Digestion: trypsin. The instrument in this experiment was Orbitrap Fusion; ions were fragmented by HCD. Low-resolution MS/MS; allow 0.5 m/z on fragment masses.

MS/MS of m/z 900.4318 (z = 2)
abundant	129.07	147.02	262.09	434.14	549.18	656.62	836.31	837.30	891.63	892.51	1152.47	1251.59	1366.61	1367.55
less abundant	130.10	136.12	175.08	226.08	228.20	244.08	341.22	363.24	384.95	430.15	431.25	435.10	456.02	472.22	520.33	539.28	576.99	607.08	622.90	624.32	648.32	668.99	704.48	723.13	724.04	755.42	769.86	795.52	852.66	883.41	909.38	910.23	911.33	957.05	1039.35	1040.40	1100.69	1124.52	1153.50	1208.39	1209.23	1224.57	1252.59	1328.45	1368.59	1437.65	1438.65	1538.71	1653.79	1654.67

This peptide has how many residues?
A total of 16 residues.

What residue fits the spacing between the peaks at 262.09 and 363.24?
Gap of 101.15 observed, consistent with residue mass 101.05 for threonine (T).

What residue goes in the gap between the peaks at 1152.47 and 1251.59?
Between the peaks lies a gap of 99.12, matching valine (V), for which the residue mass is 99.07.

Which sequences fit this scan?
(-17.03)-QQSNDRAQQIVDATDK
Certainty: near certain, 99%

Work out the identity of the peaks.
y1-H2O = 129.07, y1 = 147.02, y2-H2O = 244.08, y2 = 262.09, y3 = 363.24, y4 = 434.14, y4 M+1 = 435.10, b9++ = 520.33, y5 = 549.18, b10++ = 576.99, y11++ = 622.90, y6 = 648.32, b14++ = 769.86, p-H2O++ = 891.63, b8 = 911.33, b9 = 1039.35, b9 M+1 = 1040.40, a10 = 1124.52, b10 = 1152.47, b10 M+1 = 1153.50, b11 = 1251.59, b11 M+1 = 1252.59, b12 = 1366.61, b12 M+1 = 1367.55, b13 = 1437.65, b13 M+1 = 1438.65, b14 = 1538.71, b15 = 1653.79, b15 M+1 = 1654.67

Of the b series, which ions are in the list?
b8, b9, b10, b11, b12, b13, b14 and b15.

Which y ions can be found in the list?
y1, y2, y3, y4, y5, y6 and y11.

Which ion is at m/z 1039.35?
mz=1039.35; ion=b9; description=the first 9 residues (QQSNDRAQQ), charge 1+